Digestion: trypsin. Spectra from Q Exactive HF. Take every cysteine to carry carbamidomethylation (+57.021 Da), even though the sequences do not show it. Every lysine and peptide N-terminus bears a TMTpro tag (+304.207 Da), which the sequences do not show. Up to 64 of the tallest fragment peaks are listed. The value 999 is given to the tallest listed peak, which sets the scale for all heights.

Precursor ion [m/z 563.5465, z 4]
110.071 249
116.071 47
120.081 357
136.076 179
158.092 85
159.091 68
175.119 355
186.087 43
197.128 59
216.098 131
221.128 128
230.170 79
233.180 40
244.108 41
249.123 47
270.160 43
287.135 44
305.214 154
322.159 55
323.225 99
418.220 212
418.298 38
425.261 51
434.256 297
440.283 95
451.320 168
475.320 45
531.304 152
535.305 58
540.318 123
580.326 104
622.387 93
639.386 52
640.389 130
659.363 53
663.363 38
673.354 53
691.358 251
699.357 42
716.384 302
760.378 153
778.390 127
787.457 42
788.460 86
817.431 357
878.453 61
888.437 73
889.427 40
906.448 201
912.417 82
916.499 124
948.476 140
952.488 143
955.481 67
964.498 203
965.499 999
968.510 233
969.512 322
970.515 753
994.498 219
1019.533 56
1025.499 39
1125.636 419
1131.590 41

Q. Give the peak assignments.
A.
175.12  y1 +R
418.22  y3 +GW
531.30  y4 +I
659.36  y5 +Q
716.38  y6 +G
817.43  y7 +T
916.50  y8 +V
1131.59  y10 +SQ
434.26  b1 +E
691.36  b3 +EQ
778.39  b4 +S
906.45  b5 +Q
1019.53  b6 +I
158.09  y1-17
699.36  y6-17
760.38  b4-18
888.44  b5-18
889.43  b5-17
535.31  a2
663.36  a3
878.45  a5
287.14  int(TGQ)
159.09  immonium W
305.21  tag ion

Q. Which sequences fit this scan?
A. EEQSQITSQVTGQIGWR
Probability correct: 99%
Next best: -

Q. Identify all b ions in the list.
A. b1, b3, b4, b5 and b6.

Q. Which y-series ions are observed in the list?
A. y1, y3, y4, y5, y6, y7, y8 and y10.